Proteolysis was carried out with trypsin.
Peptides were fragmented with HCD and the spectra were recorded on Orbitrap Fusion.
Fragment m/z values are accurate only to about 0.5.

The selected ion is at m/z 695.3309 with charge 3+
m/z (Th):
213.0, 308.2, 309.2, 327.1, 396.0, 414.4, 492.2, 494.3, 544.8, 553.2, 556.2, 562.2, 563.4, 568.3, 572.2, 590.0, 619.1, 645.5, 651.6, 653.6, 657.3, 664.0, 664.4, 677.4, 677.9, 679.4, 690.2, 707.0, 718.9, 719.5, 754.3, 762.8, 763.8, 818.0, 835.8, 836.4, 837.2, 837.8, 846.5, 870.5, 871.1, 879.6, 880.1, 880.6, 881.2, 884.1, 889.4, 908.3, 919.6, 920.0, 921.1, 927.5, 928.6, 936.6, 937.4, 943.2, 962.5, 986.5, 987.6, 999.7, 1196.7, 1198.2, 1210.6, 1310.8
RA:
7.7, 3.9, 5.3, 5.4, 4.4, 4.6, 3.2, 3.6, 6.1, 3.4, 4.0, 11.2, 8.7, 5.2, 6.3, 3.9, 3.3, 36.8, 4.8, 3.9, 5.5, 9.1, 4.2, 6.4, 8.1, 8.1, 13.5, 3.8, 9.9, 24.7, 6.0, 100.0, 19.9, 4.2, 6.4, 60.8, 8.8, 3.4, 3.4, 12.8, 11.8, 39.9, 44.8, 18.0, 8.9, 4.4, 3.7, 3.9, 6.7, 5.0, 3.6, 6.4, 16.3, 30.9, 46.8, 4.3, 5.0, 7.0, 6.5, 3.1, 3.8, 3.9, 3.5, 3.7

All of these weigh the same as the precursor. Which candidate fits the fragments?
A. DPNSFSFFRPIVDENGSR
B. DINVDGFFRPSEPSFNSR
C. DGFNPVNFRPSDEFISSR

A: DPNSFSFFRPIVDENGSR. How many b and y ions match? 14 for A, 5 for B and 0 for C.

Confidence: almost certain
Ion assignments:
762.8 y13++
836.4 y14++
879.6 y15++
645.5 y11++
936.6 y16++
870.5 y15-H2O++
562.2 y5
718.9 y12++
213.0 b2
986.5 y9
677.4 y6
327.1 b3
309.2 b3-H2O
889.4 y8